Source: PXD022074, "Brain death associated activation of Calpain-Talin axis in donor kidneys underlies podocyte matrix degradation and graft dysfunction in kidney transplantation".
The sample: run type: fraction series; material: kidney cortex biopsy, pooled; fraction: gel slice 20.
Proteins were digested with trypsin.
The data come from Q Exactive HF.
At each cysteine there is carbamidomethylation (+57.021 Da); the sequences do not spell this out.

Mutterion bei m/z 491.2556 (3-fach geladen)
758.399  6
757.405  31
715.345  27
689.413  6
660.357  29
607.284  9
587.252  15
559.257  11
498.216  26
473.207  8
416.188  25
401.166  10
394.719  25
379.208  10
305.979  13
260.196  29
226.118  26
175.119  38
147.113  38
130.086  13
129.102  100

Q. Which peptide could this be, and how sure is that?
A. RSGN(deam)GNKPPSTDLK [very likely, 95%]

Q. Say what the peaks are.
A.
y(1)	147.113
y(2)	260.196
y(6)	660.357
y(7)	757.405
y(7)++	379.208
b(4)	416.188
b(5)	473.207
b(6)	587.252
b(7)	715.345
y(1)-H2O	129.102
y(1)-NH3	130.086
a(6)	559.257
int(PSTD)	401.166
int(PPSTD)	498.216

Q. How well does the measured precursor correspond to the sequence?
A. By calculation the m/z is 491.2548, which means an error of +1.6 ppm.

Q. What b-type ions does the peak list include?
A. b4, b5, b6 and b7.

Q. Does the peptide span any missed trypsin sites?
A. 1 missed, following R1.

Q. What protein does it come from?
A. Ras-related protein Rab-13 (RAB13, P51153), residues 177 to 190.